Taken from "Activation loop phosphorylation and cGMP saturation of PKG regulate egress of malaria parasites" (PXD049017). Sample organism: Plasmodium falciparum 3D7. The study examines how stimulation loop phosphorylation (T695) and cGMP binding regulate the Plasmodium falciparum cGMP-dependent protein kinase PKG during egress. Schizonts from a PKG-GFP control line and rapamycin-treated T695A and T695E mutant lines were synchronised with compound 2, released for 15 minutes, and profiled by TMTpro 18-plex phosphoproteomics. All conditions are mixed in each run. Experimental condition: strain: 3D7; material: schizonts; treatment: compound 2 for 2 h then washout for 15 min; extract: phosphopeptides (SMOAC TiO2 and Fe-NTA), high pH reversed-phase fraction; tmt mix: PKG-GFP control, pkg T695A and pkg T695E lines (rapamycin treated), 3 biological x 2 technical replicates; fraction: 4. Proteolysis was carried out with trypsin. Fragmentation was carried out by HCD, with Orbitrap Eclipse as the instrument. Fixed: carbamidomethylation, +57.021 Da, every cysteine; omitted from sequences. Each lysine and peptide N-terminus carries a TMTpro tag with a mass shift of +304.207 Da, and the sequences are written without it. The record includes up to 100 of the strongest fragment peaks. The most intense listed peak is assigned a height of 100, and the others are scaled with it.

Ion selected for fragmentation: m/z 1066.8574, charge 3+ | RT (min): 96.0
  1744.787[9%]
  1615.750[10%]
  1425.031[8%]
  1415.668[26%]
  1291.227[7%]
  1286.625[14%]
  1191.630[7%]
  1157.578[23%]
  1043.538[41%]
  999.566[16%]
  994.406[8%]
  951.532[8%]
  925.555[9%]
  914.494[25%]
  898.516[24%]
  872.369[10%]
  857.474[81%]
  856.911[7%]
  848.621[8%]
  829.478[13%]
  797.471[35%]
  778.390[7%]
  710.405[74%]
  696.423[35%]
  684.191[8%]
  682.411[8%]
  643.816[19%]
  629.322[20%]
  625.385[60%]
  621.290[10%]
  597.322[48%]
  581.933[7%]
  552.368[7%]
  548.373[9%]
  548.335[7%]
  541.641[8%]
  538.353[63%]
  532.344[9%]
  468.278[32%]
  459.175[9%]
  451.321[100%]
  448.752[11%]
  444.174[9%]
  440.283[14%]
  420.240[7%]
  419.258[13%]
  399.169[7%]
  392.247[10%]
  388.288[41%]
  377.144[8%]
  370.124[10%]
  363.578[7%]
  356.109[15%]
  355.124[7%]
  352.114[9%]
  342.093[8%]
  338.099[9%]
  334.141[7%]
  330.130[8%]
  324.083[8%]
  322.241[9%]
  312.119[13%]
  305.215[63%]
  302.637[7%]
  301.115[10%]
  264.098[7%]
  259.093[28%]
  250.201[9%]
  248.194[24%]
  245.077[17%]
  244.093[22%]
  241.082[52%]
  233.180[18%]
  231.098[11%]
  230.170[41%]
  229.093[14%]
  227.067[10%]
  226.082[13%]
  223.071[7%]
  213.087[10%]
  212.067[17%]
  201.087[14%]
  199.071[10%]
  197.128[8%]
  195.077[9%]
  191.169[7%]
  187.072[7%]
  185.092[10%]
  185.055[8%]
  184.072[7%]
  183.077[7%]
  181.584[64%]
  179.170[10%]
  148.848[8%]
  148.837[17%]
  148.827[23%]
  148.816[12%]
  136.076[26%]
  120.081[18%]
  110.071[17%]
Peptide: YELFGENEEAEELNNNTTTASSK
Chance of being right: 99%
Elemental formula: C124[13C]14H214N30[15N]4O52
Monoisotopic mass: 3197.5497 Da
Mass error: +0.2 ppm
Share of listed intensity explained: 59%
Bonds covered: 18 of 22
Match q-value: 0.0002
Source protein: Translocon component PTEX150 (PF3D7_1436300, Q8ILA1)
Taxon: Plasmodium falciparum
Measured neutral mass: 3197.550 Da
Residues whose order the peaks leave open: A10-E11, L13-N16
Fragment annotation:
m/z 451.321: y1
m/z 857.474: b4
m/z 710.405: b3
m/z 305.215: cleaved tag
m/z 538.353: y2
m/z 625.385: y3
m/z 241.082: int EE-H2O
m/z 597.322: b2
m/z 1043.538: b6
m/z 696.423: y4
m/z 797.471: y5
m/z 468.278: b1
m/z 259.093: int EE
m/z 136.076: immonium Y
m/z 1415.668: b9
m/z 914.494: b5
m/z 898.516: y6
m/z 1157.578: b7
m/z 244.093: int EN
m/z 120.081: immonium F
m/z 999.566: y7
m/z 440.283: a1
m/z 1286.625: b8
m/z 201.087: int EA
m/z 229.093: int NN
m/z 829.478: a4
m/z 226.082: int EN-H2O
m/z 312.119: int EEA-H2O
m/z 231.098: int EE-CO
m/z 301.115: int GEN
m/z 1615.750: b11
m/z 1744.787: b12
m/z 459.175: int EEAE
m/z 444.174: int NEEA
m/z 330.130: int EEA
m/z 682.411: a3
m/z 187.072: int GE
m/z 334.141: int FGE
m/z 183.077: int EA-H2O